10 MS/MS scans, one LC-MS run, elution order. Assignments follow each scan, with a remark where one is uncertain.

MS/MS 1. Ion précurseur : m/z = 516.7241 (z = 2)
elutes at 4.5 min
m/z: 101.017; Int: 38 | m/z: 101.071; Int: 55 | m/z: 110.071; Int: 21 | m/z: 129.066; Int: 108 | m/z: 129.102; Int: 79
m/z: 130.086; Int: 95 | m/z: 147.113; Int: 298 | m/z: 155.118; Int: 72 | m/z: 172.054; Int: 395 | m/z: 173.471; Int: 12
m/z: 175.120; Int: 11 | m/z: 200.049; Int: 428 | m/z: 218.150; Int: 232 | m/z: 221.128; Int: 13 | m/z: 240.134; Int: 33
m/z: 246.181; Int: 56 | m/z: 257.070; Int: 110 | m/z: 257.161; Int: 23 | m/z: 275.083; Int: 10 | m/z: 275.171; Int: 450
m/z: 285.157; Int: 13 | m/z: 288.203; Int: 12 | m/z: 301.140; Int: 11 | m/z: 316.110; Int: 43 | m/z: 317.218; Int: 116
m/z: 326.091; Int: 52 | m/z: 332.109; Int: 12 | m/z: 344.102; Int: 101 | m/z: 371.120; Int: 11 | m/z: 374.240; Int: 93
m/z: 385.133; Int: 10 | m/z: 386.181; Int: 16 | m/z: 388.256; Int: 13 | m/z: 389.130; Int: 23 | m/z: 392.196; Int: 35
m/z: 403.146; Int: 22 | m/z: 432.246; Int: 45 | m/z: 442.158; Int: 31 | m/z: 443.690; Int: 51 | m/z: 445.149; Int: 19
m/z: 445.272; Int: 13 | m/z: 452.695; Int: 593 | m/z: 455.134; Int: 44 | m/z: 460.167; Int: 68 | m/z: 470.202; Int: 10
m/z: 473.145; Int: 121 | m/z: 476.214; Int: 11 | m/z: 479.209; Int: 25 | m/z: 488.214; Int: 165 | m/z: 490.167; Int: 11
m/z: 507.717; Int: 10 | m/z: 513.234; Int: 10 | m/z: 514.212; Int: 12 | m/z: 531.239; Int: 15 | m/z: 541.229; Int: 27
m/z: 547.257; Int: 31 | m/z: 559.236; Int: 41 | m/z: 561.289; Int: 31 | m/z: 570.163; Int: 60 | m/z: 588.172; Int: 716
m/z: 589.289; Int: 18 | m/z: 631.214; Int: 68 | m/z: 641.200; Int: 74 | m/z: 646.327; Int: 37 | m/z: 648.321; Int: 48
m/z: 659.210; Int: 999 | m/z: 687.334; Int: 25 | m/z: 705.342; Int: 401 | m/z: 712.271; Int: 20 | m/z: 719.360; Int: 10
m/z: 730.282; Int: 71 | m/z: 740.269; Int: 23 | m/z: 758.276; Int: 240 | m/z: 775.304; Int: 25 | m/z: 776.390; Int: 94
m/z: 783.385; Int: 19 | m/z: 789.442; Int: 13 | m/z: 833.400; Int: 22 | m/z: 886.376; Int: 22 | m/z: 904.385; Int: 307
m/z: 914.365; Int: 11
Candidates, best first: unassigned

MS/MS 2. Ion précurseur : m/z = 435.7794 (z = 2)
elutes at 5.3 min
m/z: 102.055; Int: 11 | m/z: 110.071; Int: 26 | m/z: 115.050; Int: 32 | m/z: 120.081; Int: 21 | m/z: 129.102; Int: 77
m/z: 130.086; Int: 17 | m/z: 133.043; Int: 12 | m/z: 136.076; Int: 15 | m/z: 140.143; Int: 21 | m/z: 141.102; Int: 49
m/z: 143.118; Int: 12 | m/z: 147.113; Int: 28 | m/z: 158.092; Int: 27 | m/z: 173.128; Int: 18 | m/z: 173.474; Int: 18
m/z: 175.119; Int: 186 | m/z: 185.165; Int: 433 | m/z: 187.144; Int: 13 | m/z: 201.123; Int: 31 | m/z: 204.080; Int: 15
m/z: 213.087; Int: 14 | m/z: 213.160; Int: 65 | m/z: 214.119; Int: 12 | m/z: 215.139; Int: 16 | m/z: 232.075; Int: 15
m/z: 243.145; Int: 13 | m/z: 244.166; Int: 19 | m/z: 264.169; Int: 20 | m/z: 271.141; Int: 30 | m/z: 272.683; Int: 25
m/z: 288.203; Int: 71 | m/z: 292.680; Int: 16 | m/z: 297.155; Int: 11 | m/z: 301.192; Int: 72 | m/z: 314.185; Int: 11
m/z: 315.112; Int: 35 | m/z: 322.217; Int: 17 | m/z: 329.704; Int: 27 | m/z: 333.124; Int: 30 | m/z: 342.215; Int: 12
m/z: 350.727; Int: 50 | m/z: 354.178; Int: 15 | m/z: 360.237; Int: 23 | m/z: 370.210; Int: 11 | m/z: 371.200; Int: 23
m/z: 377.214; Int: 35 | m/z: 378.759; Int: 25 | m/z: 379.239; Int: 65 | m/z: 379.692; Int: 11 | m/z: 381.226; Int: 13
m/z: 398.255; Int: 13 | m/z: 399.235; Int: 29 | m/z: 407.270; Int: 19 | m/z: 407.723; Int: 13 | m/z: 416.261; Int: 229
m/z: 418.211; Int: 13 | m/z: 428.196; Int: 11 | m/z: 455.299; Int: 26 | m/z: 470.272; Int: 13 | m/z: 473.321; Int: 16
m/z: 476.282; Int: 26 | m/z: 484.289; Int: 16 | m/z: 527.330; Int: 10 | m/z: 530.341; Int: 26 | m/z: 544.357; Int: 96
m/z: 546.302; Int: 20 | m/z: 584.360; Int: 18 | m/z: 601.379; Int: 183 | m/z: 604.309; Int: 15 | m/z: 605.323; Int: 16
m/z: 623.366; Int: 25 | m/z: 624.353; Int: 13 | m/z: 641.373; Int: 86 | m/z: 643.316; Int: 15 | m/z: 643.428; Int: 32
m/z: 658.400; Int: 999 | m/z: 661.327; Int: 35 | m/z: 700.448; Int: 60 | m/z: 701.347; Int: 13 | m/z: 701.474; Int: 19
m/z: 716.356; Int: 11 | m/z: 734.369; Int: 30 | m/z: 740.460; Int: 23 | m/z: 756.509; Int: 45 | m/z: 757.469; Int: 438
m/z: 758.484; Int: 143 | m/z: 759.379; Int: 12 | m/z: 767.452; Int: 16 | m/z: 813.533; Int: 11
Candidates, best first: {"IGGIK[GG]LR": "very likely, 90%"}
Annotation: 757.469 is y(6), 175.119 is y(1), 288.203 is y(2), 379.239 is y(6)²⁺, 700.448 is y(5), 350.727 is y(5)²⁺, 643.428 is y(4), 158.092 is y(1)-NH3, 530.341 is y(3), 322.217 is y(4)²⁺, 470.272 is internal GGIK[GG], 342.215 is y(5)-NH3²⁺, 143.118 is a(2)

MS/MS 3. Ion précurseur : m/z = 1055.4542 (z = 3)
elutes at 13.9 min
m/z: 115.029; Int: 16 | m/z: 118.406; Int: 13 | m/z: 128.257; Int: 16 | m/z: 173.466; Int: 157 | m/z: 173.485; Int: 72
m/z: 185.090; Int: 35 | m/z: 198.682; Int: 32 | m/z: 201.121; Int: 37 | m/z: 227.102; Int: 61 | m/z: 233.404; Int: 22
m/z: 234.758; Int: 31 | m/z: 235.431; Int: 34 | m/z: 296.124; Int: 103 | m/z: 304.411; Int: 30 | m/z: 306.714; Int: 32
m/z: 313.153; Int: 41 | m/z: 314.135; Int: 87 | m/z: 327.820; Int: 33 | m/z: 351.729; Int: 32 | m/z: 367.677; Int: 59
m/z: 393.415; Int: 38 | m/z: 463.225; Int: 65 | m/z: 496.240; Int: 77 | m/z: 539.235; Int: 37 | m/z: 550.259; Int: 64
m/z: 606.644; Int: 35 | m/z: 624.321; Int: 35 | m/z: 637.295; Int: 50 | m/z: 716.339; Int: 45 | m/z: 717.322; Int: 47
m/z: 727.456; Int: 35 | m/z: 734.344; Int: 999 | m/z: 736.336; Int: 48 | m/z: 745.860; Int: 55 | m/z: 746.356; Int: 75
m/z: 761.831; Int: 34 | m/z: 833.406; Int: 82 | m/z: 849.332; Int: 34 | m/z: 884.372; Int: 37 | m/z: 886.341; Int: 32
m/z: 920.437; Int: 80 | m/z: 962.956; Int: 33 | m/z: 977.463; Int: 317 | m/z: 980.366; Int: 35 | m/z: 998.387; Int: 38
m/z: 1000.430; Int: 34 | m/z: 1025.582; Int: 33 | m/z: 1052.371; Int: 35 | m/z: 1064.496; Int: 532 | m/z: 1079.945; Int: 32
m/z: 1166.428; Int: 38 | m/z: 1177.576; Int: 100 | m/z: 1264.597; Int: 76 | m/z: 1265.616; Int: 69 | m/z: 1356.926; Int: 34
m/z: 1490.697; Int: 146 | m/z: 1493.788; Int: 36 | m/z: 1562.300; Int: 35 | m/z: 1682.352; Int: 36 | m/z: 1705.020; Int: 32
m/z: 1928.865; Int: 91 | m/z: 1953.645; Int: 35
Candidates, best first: unknown

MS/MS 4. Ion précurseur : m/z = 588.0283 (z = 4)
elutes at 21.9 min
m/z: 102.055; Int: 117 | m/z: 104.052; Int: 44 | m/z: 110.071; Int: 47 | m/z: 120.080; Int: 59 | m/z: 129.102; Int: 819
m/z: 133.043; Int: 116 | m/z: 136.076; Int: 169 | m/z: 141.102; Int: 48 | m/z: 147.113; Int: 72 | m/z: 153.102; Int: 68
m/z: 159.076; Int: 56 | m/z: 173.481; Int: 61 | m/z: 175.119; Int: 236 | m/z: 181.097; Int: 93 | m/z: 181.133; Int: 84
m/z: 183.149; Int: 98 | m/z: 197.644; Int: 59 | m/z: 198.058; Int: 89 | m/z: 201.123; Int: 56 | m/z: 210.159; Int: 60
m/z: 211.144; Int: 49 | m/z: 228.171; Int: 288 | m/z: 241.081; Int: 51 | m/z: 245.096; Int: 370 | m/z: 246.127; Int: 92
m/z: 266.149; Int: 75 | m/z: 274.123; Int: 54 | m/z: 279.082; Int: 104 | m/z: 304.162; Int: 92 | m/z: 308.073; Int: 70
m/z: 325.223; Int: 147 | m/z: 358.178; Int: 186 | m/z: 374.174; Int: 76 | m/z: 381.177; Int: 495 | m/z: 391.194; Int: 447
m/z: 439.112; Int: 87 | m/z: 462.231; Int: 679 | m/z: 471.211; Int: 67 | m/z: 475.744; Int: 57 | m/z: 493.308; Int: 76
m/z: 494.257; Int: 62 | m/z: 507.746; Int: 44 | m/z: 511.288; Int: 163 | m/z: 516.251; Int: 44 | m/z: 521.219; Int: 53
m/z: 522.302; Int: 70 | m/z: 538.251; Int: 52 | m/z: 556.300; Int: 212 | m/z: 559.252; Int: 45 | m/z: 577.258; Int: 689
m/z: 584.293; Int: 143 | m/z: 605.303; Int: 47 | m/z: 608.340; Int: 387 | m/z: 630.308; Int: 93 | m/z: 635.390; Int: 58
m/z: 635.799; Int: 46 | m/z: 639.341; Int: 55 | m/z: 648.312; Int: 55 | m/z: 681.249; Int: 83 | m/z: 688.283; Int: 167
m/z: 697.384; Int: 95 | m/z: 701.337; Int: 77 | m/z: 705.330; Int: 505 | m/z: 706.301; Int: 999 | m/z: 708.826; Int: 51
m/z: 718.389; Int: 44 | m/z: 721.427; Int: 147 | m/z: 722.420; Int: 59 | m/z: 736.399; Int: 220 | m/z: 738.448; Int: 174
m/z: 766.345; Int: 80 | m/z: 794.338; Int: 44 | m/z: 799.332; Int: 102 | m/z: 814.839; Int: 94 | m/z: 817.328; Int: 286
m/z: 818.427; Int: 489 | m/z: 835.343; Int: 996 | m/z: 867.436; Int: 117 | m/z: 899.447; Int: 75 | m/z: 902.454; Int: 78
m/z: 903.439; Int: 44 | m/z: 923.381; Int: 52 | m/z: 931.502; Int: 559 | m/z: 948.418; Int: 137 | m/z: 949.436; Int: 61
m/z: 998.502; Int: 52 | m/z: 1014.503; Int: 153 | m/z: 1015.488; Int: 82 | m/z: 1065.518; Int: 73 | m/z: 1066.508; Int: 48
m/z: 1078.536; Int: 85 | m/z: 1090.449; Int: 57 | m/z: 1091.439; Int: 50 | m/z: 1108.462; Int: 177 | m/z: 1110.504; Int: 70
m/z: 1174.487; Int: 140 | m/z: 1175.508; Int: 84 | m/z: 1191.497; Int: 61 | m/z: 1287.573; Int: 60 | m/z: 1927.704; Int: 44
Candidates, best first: {"KVPPADLK[GG]M[Oxidation]MC[Carbamidomethyl]LEEDASER": "toss-up, 60%", "KVPPADLK[GG]MM[Oxidation]C[Carbamidomethyl]LEEDASER": "toss-up, 40%"}
Annotation for the leading candidate: 706.301 is y(6), 835.343 is y(7), 577.258 is y(5), 462.231 is y(4), 381.177 is internal PPAD, 391.194 is y(3), 608.340 is b(6), 228.171 is b(2), 817.328 is y(7)-H2O, 175.119 is y(1), 736.399 is internal PPADLK[GG], 1108.462 is y(9), 688.283 is y(6)-H2O, 325.223 is b(3), 721.427 is b(7), 102.055 is Imm-E, 133.043 is Imm-C(cam), 279.082 is internal M[Oxidation]M, 814.839 is y(12)²⁺, 304.162 is y(2), 246.127 is internal C[Carbamidomethyl]L-CO, 439.112 is internal M[Oxidation]MC[Carbamidomethyl], 681.249 is internal K[GG]M[Oxidation]MC[Carbamidomethyl], 701.337 is b(11)²⁺, 493.308 is b(5), 266.149 is internal PPA, 494.257 is internal PPADL, 210.159 is b(2)-H2O, 1090.449 is y(9)-H2O, 159.076 is internal AS, 274.123 is internal C[Carbamidomethyl]L, 521.219 is internal K[GG]M[Oxidation]M, 1091.439 is y(9)-NH3, 211.144 is b(2)-NH3, 559.252 is y(5)-H2O, 104.052 is Imm-M

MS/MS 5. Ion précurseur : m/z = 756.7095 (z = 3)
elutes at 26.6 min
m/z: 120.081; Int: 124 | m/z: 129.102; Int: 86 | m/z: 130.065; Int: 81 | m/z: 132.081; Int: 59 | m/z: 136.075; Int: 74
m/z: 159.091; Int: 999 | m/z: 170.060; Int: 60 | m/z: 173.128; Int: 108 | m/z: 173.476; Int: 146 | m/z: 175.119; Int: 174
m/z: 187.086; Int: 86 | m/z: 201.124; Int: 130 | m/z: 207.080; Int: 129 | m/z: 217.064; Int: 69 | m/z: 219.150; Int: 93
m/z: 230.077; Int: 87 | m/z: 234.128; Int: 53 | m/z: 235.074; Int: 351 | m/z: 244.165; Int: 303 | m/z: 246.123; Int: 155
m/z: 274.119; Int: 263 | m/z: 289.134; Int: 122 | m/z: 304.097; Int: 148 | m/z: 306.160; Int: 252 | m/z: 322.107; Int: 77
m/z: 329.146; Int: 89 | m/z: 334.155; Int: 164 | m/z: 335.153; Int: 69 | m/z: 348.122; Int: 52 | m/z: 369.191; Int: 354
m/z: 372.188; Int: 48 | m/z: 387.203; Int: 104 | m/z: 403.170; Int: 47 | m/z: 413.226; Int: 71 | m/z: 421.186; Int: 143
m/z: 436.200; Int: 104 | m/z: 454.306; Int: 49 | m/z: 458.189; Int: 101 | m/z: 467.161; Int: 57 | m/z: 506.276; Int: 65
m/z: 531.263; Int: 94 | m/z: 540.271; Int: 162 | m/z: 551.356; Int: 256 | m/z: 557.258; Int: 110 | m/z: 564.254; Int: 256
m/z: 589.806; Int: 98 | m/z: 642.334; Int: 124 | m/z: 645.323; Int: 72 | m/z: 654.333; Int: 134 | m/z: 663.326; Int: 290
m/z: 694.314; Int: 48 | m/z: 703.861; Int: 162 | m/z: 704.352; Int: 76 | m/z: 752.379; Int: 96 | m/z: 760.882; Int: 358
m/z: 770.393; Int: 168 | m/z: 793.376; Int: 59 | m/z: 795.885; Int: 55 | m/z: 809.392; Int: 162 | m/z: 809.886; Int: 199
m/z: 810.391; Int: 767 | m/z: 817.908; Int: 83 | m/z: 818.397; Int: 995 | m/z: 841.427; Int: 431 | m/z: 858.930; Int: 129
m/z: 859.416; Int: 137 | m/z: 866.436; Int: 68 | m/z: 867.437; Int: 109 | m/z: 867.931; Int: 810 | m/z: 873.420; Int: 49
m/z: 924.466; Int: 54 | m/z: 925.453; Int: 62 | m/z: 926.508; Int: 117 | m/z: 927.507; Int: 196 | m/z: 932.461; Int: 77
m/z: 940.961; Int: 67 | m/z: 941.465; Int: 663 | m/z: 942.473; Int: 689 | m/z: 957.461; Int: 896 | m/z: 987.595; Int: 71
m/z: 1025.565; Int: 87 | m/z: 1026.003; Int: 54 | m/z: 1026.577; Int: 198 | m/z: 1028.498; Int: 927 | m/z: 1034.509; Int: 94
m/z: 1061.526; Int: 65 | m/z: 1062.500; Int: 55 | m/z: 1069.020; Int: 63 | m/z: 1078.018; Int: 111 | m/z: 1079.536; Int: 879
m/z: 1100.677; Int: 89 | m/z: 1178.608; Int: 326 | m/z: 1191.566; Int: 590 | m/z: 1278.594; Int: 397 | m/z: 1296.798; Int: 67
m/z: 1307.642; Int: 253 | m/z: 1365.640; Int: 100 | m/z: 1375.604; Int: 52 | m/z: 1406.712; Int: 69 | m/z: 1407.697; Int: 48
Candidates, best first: none found
Several fragments fit a peptide of similar m/z: M[Oxidation]SSYAFFVQTC[Carbamidomethyl]R, charge 2, m/z 756.83; its peaks: 175.119 is y(1), 235.074 is b(2), 322.107 is b(3), 436.200 is y(3), 564.254 is y(4), 663.326 is y(5), 810.391 is y(6), 957.461 is y(7), 1028.498 is y(8), 1191.566 is y(9), 1278.594 is y(10)

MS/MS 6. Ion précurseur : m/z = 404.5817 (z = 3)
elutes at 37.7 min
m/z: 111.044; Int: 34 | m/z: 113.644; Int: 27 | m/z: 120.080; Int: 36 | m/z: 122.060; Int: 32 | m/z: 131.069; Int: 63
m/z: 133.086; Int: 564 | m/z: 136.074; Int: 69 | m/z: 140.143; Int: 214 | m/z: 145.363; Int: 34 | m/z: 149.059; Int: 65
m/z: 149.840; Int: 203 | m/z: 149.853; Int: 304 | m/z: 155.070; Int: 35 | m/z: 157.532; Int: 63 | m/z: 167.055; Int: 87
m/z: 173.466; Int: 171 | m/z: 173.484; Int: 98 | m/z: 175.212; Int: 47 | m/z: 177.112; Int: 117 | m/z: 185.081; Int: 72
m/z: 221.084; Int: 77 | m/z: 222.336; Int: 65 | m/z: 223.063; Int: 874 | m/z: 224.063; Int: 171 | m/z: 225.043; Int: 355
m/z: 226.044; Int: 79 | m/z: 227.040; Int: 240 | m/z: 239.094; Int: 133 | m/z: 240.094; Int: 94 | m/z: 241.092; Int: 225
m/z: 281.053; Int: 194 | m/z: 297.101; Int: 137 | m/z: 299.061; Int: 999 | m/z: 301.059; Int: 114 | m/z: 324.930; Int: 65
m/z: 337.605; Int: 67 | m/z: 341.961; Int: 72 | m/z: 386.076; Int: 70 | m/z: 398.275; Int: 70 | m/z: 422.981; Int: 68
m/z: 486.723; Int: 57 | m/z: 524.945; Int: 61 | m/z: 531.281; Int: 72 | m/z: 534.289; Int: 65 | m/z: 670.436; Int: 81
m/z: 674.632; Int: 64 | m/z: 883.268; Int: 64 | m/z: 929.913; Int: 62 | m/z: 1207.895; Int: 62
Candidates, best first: unidentified

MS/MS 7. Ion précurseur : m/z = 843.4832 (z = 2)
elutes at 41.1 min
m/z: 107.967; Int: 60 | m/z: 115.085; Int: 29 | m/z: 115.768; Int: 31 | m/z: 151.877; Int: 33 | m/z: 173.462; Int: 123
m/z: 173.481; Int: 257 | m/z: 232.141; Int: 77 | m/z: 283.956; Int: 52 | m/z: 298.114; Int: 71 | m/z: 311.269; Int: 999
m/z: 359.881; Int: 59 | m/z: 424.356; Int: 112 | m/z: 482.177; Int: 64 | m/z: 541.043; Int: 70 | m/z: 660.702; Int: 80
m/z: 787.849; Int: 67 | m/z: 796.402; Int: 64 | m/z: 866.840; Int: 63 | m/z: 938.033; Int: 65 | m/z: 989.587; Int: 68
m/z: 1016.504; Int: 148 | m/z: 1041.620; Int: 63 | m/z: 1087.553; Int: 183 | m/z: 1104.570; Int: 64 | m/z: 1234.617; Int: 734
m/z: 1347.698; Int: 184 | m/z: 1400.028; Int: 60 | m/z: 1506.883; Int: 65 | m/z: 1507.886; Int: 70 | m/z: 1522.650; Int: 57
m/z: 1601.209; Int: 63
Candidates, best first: none found

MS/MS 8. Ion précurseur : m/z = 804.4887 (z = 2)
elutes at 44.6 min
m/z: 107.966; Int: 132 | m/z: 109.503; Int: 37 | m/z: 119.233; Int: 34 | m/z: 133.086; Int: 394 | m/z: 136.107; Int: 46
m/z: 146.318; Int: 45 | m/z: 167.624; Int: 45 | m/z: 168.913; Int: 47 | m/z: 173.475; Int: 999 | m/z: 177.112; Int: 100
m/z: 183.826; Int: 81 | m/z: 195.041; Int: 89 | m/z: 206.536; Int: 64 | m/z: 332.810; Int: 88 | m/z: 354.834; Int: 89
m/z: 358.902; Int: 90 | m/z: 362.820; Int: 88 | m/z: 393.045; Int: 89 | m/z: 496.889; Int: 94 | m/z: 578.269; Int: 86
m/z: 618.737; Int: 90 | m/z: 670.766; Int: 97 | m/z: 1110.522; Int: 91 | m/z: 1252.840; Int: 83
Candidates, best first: unidentified

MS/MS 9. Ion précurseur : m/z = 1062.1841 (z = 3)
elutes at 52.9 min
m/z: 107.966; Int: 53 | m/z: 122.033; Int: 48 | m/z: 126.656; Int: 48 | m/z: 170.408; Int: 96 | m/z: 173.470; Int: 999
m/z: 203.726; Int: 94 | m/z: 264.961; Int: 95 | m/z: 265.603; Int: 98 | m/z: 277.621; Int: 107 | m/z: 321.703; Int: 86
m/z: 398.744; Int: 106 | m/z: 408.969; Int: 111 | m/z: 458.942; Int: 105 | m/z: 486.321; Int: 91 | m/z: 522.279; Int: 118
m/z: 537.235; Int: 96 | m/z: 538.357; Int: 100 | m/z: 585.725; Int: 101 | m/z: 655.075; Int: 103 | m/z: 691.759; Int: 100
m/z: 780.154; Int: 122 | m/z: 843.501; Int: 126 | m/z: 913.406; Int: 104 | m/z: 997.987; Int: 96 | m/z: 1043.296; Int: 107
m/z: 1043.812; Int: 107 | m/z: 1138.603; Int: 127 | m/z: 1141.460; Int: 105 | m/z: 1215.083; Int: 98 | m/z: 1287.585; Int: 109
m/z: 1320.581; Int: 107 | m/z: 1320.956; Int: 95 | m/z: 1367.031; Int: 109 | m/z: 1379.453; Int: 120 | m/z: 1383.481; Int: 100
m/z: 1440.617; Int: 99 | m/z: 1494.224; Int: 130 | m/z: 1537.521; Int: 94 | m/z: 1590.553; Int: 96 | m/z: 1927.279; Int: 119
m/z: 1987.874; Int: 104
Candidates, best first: unassigned

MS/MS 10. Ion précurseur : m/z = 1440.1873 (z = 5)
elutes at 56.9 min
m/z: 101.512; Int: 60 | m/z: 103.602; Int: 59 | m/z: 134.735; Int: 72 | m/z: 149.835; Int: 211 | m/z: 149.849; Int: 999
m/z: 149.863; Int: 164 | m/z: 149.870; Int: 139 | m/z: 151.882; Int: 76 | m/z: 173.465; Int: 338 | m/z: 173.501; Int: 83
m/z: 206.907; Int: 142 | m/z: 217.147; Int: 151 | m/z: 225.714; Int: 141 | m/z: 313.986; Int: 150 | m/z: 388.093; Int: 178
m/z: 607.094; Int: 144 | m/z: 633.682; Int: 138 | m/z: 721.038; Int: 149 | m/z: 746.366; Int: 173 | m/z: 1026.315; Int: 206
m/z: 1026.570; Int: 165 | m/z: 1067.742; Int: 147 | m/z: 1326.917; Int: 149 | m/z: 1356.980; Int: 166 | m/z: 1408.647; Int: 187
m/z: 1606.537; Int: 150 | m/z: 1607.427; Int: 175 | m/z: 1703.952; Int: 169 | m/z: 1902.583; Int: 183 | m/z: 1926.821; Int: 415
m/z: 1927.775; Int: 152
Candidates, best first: none found

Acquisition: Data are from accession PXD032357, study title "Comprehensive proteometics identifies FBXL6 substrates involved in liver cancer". The sample was taken from Mus musculus. Sample details: material: liver tissue; health: hepatocellular carcinoma. Proteolysis was carried out with trypsin. Mass spectrometer: Orbitrap Fusion. Fragmentation method: HCD.